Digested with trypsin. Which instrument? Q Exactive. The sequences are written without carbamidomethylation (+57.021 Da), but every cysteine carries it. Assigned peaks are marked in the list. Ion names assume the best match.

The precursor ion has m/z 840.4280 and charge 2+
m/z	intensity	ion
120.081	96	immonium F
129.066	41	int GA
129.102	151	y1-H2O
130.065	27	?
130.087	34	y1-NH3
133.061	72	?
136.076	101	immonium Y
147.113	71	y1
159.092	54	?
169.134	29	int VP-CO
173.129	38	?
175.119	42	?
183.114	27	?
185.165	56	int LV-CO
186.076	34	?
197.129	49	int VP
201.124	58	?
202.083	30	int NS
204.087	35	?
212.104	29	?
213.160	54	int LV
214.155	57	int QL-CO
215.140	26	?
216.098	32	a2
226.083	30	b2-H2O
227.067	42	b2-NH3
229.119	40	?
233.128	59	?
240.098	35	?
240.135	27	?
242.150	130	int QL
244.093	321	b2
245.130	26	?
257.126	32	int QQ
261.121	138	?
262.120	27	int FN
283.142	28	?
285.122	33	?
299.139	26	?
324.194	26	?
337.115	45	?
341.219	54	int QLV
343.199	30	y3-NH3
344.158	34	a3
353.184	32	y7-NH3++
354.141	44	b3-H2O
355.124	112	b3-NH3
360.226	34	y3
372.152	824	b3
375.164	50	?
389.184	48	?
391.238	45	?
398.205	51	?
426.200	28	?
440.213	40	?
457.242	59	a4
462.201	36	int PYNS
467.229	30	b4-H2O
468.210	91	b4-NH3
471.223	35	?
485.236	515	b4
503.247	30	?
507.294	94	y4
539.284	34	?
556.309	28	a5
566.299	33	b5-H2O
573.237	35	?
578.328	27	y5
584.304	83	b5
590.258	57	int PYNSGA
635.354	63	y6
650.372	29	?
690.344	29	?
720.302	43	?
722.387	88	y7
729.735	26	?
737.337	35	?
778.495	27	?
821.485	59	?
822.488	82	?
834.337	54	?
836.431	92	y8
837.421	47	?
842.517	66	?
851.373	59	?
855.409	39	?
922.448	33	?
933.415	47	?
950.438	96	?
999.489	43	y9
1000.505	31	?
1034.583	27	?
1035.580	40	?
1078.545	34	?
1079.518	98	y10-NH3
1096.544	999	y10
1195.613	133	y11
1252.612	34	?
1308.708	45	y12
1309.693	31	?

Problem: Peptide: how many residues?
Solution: 15 residues in total.

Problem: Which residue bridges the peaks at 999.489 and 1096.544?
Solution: The residue matching the gap of 97.055 is proline (P), residue mass 97.053.

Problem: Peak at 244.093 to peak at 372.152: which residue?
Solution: Measured gap 128.059 versus residue mass 128.059: a match to glutamine (Q).

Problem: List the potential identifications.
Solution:
* DQQLVPYNSGAFNVK (confidence 0.99)

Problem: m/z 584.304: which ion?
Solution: Peak m/z 584.304 -> b5: the first 5 residues (DQQLV), charge 1+.

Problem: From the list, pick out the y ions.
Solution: y1, y3, y4, y5, y6, y7, y8, y9, y10, y11 and y12.

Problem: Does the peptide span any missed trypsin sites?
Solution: Zero.